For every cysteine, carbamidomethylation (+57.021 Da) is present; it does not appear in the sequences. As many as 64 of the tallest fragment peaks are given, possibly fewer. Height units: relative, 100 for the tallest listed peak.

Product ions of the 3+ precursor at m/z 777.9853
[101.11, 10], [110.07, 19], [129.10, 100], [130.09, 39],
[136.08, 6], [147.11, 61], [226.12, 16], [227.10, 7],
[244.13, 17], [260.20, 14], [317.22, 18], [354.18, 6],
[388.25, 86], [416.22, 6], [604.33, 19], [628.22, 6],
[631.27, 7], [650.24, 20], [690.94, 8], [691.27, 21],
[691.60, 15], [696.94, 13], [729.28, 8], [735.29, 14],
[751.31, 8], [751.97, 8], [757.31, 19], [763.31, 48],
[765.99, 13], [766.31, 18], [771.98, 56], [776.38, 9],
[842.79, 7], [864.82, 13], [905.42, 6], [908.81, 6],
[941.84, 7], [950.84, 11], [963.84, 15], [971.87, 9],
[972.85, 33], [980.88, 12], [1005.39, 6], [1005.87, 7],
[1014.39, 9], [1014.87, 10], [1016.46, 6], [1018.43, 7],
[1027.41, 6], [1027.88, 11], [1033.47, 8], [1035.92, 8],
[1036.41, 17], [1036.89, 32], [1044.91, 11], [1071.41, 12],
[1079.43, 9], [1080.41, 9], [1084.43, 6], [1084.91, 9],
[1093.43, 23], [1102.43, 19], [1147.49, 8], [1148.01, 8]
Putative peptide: KDQGGYTMHQDQEGDTDAGLK and a calcium ion in place of two protons (+37.947 Da), position not fixed by the fragments
Certainty: 90%
Source protein: Microtubule-associated protein tau (MAPT, P10636)
Residues: 24-44
Protein's organism: Homo sapiens
Neutral mass: 2330.934 Da
Peaks accounted for: {"129.10": "y1-H2O", "388.25": "y4", "147.11": "y1", "771.98": "precursor-H2O³⁺", "130.09": "y1-NH3", "972.85": "b17²⁺", "1036.89": "b19²⁺", "1093.43": "b20²⁺", "650.24": "b11²⁺", "1102.43": "y20²⁺", "110.07": "immonium H", "604.33": "y6", "317.22": "y3", "244.13": "b2", "1036.41": "y19-NH3²⁺", "226.12": "b2-H2O", "963.84": "b17-H2O²⁺", "260.20": "y2", "735.29": "y20³⁺", "696.94": "y19³⁺", "864.82": "b15²⁺", "980.88": "y18²⁺", "1044.91": "y19²⁺", "1027.88": "b19-H2O²⁺", "101.11": "a1", "1084.91": "b20-NH3²⁺", "776.38": "y8", "971.87": "y18-H2O²⁺", "1035.92": "y19-H2O²⁺", "1033.47": "y10", "1018.43": "b9", "227.10": "b2-NH3", "1016.46": "y10-NH3", "354.18": "b3-H2O", "136.08": "immonium Y", "1084.43": "b20-H2O²⁺", "905.42": "y9"}

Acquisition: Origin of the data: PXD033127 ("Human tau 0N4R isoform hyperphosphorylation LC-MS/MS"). The biological material was derived from Homo sapiens. Proteins were proteolysed with trypsin. These spectra were measured on Q Exactive.